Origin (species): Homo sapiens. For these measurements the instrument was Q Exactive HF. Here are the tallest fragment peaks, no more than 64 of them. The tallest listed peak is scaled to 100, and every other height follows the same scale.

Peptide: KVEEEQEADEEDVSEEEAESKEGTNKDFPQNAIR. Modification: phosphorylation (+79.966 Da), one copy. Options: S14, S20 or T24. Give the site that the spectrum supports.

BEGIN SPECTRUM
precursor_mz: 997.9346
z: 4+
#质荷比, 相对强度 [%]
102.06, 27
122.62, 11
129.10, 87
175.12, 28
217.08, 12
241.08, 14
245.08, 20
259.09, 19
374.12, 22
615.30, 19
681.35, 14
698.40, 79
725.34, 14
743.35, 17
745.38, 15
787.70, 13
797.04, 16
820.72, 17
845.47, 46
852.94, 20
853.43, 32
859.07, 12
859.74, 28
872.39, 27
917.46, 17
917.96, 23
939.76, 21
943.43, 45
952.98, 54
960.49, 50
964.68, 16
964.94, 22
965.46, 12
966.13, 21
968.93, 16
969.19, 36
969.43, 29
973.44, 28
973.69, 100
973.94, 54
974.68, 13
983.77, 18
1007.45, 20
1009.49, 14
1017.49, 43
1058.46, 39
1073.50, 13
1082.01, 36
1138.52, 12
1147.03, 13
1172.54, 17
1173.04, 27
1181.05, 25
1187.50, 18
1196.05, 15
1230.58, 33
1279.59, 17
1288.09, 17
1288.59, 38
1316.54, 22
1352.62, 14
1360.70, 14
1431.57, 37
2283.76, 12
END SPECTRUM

The location is S14: KVEEEQEADEEDVS[Phospho]EEEAESKEGTNKDFPQNAIR. S14 fits y17++ at 952.98, y18++ at 1017.49 and y19++ at 1082.01; the alternative, S20, fails to. Putting the modification on S14 matches y17++ at 952.98, y18++ at 1017.49 and y19++ at 1082.01; putting it on T24 does not.

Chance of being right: 99%
Labelled peaks: {"102.06": "imm(E)", "175.12": "y1", "217.08": "internal ES", "241.08": "internal EE-H2O", "245.08": "internal DE", "259.09": "internal EE", "374.12": "internal DEE", "615.30": "b5", "698.40": "y6", "725.34": "b6-H2O", "743.35": "b6", "745.38": "y13++", "845.47": "y7", "852.94": "y15++", "853.43": "y15++ isotope", "872.39": "b7", "917.46": "y16++", "917.96": "y16++ isotope", "943.43": "b8", "952.98": "y17++", "960.49": "y8", "973.44": "precursor-H3PO4++++", "973.69": "precursor-H3PO4++++ isotope", "973.94": "precursor-H3PO4++++ 2nd isotope", "1017.49": "y18++", "1058.46": "b9", "1073.50": "y19-NH3++", "1082.01": "y19++", "1181.05": "y21-H3PO4++", "1187.50": "b10", "1230.58": "y22-H3PO4++", "1279.59": "y22++", "1288.09": "y23-H3PO4++", "1288.59": "y23-H3PO4++ isotope", "1316.54": "b11", "1352.62": "y24-H3PO4++", "1360.70": "y12", "1431.57": "b12"}